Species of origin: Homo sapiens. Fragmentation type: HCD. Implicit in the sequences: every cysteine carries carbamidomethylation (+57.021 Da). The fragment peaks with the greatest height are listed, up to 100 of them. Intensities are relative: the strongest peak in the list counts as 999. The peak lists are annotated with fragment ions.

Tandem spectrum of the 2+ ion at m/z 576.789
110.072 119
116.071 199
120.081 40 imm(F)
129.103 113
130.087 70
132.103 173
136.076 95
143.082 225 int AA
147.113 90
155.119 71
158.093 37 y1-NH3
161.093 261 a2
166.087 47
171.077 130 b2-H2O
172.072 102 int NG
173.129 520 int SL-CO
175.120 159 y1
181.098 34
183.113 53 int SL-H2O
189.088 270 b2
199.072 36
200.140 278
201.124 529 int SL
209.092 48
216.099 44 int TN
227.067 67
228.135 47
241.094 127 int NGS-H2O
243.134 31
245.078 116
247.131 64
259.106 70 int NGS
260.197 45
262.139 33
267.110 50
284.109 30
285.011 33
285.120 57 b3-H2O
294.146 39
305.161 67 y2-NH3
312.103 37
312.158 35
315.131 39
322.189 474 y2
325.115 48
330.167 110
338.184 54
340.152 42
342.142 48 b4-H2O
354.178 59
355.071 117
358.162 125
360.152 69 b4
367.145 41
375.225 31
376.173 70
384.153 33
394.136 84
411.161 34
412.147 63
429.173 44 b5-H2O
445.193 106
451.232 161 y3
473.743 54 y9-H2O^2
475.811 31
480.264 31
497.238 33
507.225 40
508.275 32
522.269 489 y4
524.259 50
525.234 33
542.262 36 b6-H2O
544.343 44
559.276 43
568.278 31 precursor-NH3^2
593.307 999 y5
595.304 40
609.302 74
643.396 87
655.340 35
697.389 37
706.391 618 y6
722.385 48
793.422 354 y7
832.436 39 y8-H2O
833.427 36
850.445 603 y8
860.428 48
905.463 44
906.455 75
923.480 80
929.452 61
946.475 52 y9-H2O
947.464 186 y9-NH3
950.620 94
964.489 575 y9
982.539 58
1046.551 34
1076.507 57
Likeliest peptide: STNGSLAAEFR, probability 99%
Modifications: none; Chemical formula: C48H77N15O18; Matched intensity: 64%; Cleavages seen: 9 of 10; Organism: Homo sapiens